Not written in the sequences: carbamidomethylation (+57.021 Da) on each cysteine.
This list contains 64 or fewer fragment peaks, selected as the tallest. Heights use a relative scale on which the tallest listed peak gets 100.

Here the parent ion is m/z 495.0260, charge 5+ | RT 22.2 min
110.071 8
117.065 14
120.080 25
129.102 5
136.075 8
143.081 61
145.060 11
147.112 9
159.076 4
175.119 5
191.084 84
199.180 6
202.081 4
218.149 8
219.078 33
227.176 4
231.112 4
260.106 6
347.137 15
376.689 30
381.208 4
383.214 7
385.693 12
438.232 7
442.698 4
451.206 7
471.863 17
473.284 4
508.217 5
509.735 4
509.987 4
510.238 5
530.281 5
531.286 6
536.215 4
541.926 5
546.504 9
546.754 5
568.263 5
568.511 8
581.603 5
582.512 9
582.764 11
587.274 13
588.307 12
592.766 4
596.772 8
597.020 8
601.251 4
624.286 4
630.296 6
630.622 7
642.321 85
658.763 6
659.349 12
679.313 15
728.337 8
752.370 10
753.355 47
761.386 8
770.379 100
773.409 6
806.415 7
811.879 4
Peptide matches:
* SGGSFFEHEGRPLCENHFHAR - good, 90%
PTMs: only the fixed ones | Molecular formula: C107H151N35O32S | Error: -2.0 ppm | Explained intensity: 14% | Cleavages seen: 10 of 20 | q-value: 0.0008 | From protein: Transforming growth factor beta-1-induced transcript 1 protein (TGFB1I1, O43294) | Protein positions: 380-400 | Observed mass: 2470.094 Da | Cleavage: one end was not made by the enzyme
Fragment ions:
110.071 8 imm H
117.065 14 a2
120.080 25 imm F
129.102 5 ?
136.075 8 ?
143.081 61 ?
145.060 11 b2
147.112 9 ?
159.076 4 ?
175.119 5 y1
191.084 84 ?
199.180 6 ?
202.081 4 b3
218.149 8 ?
219.078 33 ?
227.176 4 ?
231.112 4 ?
260.106 6 ?
347.137 15 ?
376.689 30 ?
381.208 4 ?
383.214 7 y3
385.693 12 ?
438.232 7 ?
442.698 4 ?
451.206 7 ?
471.863 17 ?
473.284 4 ?
508.217 5 ?
509.735 4 ?
509.987 4 ?
510.238 5 ?
530.281 5 y4
531.286 6 ?
536.215 4 ?
541.926 5 ?
546.504 9 ?
546.754 5 ?
568.263 5 ?
568.511 8 ?
581.603 5 ?
582.512 9 ?
582.764 11 ?
587.274 13 y14+++
588.307 12 ?
592.766 4 ?
596.772 8 ?
597.020 8 ?
601.251 4 ?
624.286 4 ?
630.296 6 y15+++
630.622 7 ?
642.321 85 ?
658.763 6 ?
659.349 12 ?
679.313 15 y16+++
728.337 8 y17+++
752.370 10 ?
753.355 47 ?
761.386 8 ?
770.379 100 ?
773.409 6 ?
806.415 7 ?
811.879 4 y13++

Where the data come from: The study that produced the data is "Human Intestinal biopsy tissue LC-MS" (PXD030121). The biological source of the sample is Homo sapiens. Sample details: material: colon biopsy tissue; clinical group: severe ulcerative colitis; treatment: none (no infliximab history). Proteolysis was carried out with trypsin. The instrument in this experiment was Orbitrap Exploris 480; ions were fragmented by HCD.